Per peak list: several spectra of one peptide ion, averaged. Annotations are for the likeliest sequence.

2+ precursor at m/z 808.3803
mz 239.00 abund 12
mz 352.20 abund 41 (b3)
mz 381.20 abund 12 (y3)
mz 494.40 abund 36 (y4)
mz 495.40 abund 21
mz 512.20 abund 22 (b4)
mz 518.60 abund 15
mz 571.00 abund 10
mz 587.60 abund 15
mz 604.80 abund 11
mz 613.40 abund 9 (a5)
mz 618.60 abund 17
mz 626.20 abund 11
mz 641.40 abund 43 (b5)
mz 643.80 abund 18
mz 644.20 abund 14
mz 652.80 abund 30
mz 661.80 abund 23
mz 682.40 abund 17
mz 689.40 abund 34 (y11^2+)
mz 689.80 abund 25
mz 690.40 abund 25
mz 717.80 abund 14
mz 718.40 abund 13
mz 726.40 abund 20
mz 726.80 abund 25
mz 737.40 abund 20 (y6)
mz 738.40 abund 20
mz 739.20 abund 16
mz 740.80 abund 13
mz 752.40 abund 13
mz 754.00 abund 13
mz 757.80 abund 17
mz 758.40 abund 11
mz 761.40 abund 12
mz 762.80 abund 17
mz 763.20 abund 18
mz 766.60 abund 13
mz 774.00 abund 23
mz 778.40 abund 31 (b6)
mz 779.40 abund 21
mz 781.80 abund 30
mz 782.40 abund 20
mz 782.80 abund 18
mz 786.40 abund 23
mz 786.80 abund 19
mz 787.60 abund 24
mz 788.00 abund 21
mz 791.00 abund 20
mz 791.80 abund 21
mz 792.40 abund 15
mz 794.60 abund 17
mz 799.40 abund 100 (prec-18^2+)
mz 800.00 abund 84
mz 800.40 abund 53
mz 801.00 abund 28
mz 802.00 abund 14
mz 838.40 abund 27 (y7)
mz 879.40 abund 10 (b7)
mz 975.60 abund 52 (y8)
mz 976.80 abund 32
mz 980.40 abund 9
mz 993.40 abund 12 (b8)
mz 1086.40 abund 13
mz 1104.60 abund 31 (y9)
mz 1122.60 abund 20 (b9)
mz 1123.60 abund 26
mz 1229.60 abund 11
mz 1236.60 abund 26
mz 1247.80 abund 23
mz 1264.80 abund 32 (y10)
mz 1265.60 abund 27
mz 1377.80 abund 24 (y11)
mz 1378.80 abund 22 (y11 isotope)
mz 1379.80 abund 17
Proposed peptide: THLC(+57.02)EHTNELSFK (0.99)
Chemical formula: C69H106N20O23S
Share of listed intensity explained: 34%
Bonds covered: 9 of 12

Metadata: Sample species: Danio rerio. Fragmentation: CID. Fragment tolerance: 0.5 m/z.